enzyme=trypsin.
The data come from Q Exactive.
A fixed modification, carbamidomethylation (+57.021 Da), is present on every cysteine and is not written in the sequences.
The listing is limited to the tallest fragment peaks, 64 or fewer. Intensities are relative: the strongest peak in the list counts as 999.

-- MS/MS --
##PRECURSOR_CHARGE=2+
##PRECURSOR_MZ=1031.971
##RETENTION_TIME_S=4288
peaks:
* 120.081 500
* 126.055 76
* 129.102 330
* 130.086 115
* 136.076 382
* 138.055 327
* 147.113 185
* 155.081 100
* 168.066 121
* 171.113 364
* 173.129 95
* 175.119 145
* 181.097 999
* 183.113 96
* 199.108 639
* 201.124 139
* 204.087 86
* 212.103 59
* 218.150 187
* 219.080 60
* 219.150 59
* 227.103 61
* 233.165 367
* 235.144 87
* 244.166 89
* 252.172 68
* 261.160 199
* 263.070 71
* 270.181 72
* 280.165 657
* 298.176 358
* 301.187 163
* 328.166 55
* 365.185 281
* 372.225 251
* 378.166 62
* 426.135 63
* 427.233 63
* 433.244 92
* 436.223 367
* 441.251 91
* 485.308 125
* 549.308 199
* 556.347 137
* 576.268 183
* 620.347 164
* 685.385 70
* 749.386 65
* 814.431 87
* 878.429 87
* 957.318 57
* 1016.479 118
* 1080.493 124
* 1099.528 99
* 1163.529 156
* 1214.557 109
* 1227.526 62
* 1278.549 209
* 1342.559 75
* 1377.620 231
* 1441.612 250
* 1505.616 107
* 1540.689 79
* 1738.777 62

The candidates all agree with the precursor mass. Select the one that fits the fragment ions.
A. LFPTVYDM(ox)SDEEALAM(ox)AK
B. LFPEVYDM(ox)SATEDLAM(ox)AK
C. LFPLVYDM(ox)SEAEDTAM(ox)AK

A

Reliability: very high
Explained peaks: y1 = 147.113, y2 = 218.150, y3 = 365.185, y4 = 436.223, y5 = 549.308, y6 = 620.347, y7 = 749.386, y8 = 878.429, y10 = 1080.493, y11 = 1227.526, y12 = 1342.559, y13 = 1505.616, b2 = 261.160, y1-H2O = 129.102, y1-NH3 = 130.086, y2-NH3 = 201.124, y3-CH4SO = 301.187, y4-CH4SO = 372.225, y5-CH4SO = 485.308, y6-CH4SO = 556.347, y7-CH4SO = 685.385, y8-CH4SO = 814.431, y11-CH4SO = 1163.529, y12-CH4SO = 1278.549, y13-CH4SO = 1441.612, y14-CH4SO = 1540.689, y16-CH4SO = 1738.777, b4-H2O = 441.251, a2 = 233.165, int(PTV-H2O) = 280.165, int(PTV) = 298.176, int(VYD) = 378.166, int(YDM(ox)) = 426.135, int(PTVYD) = 576.268, Imm-F = 120.081, Imm-Y = 136.076